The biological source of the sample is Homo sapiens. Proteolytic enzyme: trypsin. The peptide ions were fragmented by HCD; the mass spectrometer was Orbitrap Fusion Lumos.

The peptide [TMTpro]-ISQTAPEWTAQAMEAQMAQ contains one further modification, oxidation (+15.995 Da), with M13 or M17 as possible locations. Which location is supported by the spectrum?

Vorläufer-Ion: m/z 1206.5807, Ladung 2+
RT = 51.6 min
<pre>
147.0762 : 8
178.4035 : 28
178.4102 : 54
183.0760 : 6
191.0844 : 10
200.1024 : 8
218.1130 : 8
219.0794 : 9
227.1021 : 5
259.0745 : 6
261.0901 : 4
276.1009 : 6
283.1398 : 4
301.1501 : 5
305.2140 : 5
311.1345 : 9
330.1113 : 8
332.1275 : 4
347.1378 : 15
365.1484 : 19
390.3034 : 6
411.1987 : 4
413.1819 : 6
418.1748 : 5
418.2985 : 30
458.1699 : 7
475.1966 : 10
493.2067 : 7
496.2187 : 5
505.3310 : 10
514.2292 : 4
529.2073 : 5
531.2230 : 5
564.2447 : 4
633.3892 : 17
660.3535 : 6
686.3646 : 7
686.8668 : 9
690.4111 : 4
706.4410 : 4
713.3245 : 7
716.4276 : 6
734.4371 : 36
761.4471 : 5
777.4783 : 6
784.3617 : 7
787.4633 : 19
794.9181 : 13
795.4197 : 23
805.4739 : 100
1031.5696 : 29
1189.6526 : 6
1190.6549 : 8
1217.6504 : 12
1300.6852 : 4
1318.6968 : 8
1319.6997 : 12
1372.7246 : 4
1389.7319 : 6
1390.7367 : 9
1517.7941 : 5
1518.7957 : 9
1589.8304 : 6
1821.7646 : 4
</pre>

The modification is located at M17, i.e. [TMTpro]-ISQTAPEWTAQAMEAQM[Oxidation]AQ. Placement on M17 fits y3 at 365.1484, y4 at 493.2067 and y5 at 564.2447; placement on M13 does not.

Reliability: 99%
Identified fragments:
805.4739 b5
734.4371 b4
418.2985 b1
1031.5696 b7
365.1484 y3
787.4633 b5-H2O
633.3892 b3
347.1378 y3-H2O
1217.6504 b8
1319.6997 b9 isotope
505.3310 b2
191.0844 internal-M[Oxidation]A-CO
475.1966 y4-H2O
219.0794 internal-M[Oxidation]A
1518.7957 b11 isotope
1390.7367 b10 isotope
218.1130 y2
1190.6549 a8 isotope
1318.6968 b9
147.0762 y1
200.1024 y2-H2O
713.3245 internal-PEWTAQ
493.2067 y4
716.4276 b4-H2O
777.4783 a5
390.3034 a1
276.1009 internal-QM[Oxidation]
413.1819 internal-PEW
1389.7319 b10
1189.6526 a8
305.2140 whole tag
227.1021 internal-PE
1517.7941 b11
301.1501 y3-CH4SO
418.1748 internal-AQM[Oxidation]A
706.4410 a4
1300.6852 b9-H2O
514.2292 internal-PEWT
332.1275 internal-AME
261.0901 internal-ME
564.2447 y5